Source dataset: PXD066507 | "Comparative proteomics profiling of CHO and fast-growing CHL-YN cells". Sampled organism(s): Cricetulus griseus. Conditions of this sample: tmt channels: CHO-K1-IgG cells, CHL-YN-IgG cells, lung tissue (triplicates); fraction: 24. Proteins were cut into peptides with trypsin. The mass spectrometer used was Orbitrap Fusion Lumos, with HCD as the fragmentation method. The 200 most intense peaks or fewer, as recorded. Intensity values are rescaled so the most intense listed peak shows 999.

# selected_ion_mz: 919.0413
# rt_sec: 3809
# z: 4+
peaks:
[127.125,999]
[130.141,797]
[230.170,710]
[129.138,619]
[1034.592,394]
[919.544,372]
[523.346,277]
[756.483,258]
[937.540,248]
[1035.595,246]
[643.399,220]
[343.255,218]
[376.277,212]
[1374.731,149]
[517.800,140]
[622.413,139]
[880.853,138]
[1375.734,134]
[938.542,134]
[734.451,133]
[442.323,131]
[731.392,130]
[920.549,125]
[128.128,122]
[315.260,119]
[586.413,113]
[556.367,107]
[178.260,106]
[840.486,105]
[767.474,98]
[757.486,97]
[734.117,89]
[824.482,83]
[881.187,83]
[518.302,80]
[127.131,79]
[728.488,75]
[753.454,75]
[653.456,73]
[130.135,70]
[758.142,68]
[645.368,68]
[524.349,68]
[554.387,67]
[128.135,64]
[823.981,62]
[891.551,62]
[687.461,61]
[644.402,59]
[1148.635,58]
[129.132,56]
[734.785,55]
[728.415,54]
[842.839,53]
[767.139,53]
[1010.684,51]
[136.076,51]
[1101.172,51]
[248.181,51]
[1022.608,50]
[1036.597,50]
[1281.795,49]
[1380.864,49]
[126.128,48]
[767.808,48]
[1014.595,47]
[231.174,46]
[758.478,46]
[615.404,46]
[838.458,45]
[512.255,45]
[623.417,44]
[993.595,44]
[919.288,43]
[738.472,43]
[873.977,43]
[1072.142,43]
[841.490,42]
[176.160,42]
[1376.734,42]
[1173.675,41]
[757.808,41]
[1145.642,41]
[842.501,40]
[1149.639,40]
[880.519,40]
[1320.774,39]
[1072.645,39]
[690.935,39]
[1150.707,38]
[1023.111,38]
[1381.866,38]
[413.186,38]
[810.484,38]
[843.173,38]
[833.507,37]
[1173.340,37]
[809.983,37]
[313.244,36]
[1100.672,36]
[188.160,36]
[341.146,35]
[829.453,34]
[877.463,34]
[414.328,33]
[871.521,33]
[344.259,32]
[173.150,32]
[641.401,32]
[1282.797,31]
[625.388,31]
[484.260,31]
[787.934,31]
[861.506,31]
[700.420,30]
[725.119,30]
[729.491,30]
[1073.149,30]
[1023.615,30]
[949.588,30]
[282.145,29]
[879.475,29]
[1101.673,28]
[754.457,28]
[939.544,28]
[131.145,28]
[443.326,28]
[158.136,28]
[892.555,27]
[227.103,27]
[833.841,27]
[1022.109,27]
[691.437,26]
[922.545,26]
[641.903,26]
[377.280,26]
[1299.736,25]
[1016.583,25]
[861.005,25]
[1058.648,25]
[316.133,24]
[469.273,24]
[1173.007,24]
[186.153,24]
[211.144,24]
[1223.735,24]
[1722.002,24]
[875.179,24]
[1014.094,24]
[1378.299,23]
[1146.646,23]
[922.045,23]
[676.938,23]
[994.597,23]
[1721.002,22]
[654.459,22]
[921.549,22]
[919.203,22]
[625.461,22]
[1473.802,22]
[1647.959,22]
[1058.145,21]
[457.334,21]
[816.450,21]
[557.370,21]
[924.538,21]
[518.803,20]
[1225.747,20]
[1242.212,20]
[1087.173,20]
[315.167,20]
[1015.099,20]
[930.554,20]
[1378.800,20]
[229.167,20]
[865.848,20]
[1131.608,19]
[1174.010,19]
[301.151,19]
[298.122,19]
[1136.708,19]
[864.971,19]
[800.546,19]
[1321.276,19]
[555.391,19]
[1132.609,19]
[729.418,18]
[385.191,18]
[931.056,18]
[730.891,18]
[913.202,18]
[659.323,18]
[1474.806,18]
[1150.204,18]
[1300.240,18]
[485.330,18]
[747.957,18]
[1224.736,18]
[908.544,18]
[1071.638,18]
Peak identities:
126.13  reporter
127.13  reporter
127.13  reporter
128.13  reporter
128.14  reporter
129.13  reporter
129.14  reporter
130.14  reporter
130.14  reporter
131.15  reporter
136.08  immonium Y
227.10  internal PE
230.17  intact tag
231.17  intact tag M+1
282.15  internal PPS
298.12  internal PSM-H2O
301.15  internal VNS
315.17  internal NSL
315.26  a1
316.13  internal PSM
341.15  internal PEN
343.26  b1
344.26  b1 M+1
376.28  y1
377.28  y1 M+1
413.19  internal PPSM
414.33  a2
442.32  b2
443.33  b2 M+1
457.33  internal VK[TMT6plex]
469.27  y6++
512.26  internal PPSMV
517.80  y7++
518.30  y7++ M+1
518.80  y7++ M+2
523.35  y2
524.35  y2 M+1
554.39  internal K[TMT6plex]PV
555.39  internal K[TMT6plex]PV M+1
556.37  b3
557.37  b3 M+1
615.40  a4
622.41  y3
623.42  y3 M+1
625.39  b4-H2O
643.40  b4
644.40  b4 M+1
653.46  internal PVK[TMT6plex]V
654.46  internal PVK[TMT6plex]V M+1
659.32  internal PPSMVF
728.42  internal PEGSK[TMT6plex]
728.49  a5
729.42  internal PEGSK[TMT6plex] M+1
729.49  a5 M+1
734.12  b14+++
734.45  b14+++ M+1
734.79  b14+++ M+2
738.47  b5-H2O
753.45  y4
754.46  y4 M+1
756.48  b5
757.49  b5 M+1
767.14  b15+++
767.47  b15+++ M+1
767.81  b15+++ M+2
823.98  b11++
824.48  b11++ M+1
840.49  y5
841.49  y5 M+1
880.52  b18+++
937.54  y6
938.54  y6 M+1
939.54  y6 M+2
1014.09  y14++
1014.60  y14++ M+1
1015.10  y14++ M+2
1034.59  y7
1035.60  y7 M+1
1036.60  y7 M+2
1100.67  b14++
1101.17  b14++ M+1
1101.67  b14++ M+2
1131.61  y8-NH3
1132.61  y8-NH3 M+1
1145.64  b8
1146.65  b8 M+1
1148.64  y8
1149.64  y8 M+1
1150.20  b15++
1150.71  b15++ M+1
1374.73  y10
1375.73  y10 M+1
1376.73  y10 M+2
1473.80  y11
1474.81  y11 M+1
Candidates, best first: {"[TMT6plex]-LVNSLYPEGSK[TMT6plex]PVK[TMT6plex]VPENPPSMVFK[TMT6plex]": 0.99}
Mods: a TMT 6/10/11-plex tag on the N-terminus, a TMT 6/10/11-plex tag on K11, a TMT 6/10/11-plex tag on K14 and a TMT 6/10/11-plex tag on K25 | Monoisotopic mass: 3672.1136 Da | Backbone bonds with an ion: 17 of 24 | Protein: Transgelin (Tagln, G3IAK1) | Organism: Cricetulus griseus
Likely co-fragmented peptide: [TMT6plex]-NFTK[TMT6plex]PQDGDITAPLITPLK[TMT6plex] (3+, m/z 919.54): y3 586.41, y4 687.46, y5 800.55, b4 949.59, y7 1010.68